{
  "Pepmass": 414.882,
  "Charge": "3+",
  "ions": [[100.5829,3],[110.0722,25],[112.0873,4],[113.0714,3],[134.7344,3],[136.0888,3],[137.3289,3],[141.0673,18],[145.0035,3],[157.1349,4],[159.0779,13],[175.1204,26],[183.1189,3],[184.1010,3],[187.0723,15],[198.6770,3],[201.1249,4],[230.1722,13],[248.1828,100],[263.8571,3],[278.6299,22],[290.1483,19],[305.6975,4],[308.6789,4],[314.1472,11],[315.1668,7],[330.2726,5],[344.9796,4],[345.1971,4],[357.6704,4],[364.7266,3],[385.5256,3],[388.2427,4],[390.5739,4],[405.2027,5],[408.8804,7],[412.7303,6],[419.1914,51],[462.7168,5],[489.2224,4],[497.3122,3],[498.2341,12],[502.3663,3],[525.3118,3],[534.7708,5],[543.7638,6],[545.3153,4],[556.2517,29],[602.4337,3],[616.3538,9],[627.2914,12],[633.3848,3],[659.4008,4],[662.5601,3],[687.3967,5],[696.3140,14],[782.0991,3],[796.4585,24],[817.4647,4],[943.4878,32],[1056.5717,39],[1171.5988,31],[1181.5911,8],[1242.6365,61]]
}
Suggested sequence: [TMT6plex]-ADISAHEDR
Match probability: 0.90
Modified residues: a TMT 6/10/11-plex tag on the N-terminus; Formula: C48[13C]4H84N15[15N]O19; Share of listed intensity explained: 45%; Bond coverage: 5 of 8; From protein: Spectrin alpha chain, non-erythrocytic 1 (Sptan1, P16546); Residues: 1705-1713; Protein's organism: Mus musculus; Measured neutral mass: 1241.624 Da; Termini: one end was not made by the enzyme; Stretches of unproven order: A1-S4
Peak identities:
precursor	1242.6365
y3	419.1914
y4	556.2517
y1	175.1204
imm. H	110.0722
y4++	278.6299
y2	290.1483
y6-H2O	696.3140
tag ion	230.1722
y5	627.2914
y5++	314.1472
b4	616.3538
precursor-H2O+++	408.8804
b6++	412.7303
y7-H2O++	405.2027
y8-H2O++	462.7168
b8++	534.7708
b5	687.3967
a2	388.2427
a5	659.4008
imm. R-NH3	112.0873

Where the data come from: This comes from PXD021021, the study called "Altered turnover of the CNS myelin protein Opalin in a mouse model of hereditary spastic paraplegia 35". The sample analysed here came from Mus musculus. Recorded for this sample: material: brain myelin; mixed conditions: wild type and FA2H knockout at 6, 13 and 17 months. Proteolytic enzyme: trypsin. The peptides were measured on LTQ Orbitrap Velos. Processing: isotope clusters collapsed and converted to charge 1; other peaks left as measured.